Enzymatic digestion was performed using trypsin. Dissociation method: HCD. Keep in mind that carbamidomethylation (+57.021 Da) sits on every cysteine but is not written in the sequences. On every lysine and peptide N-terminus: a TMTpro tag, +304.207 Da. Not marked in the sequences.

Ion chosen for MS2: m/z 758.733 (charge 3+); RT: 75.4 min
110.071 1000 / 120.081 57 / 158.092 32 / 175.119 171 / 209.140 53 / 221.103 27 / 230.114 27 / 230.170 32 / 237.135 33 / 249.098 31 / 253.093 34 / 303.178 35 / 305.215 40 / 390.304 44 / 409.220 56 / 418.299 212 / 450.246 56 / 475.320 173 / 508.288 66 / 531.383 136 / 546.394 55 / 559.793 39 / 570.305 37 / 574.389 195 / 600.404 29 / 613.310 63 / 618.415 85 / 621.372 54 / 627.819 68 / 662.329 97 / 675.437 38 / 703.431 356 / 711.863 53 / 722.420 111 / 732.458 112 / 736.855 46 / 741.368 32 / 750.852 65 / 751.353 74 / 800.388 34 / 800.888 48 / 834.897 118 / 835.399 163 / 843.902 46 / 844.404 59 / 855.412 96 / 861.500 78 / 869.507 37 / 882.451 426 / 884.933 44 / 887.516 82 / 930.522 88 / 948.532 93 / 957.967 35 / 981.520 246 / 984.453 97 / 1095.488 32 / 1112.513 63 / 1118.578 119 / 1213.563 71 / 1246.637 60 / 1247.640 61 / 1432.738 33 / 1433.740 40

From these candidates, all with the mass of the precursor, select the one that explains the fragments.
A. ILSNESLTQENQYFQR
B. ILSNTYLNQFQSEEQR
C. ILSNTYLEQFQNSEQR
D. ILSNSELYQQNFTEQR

Best fit: A
Count the b and y ions that match: 15 for A, 6 for B, 6 for C and 8 for D.

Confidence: fairly high
Identified fragments:
120.081 imm F
158.092 y1-NH3
175.119 y1
303.178 y2
305.215 whole tag
390.304 a1
418.299 b1
450.246 y3
531.383 b2
600.404 b3-H2O
613.310 y4
618.415 b3
732.458 b4
741.368 y5
855.412 y6
861.500 b5
930.522 b6-H2O
948.532 b6
984.453 y7
1095.488 y8-NH3
1112.513 y8
1213.563 y9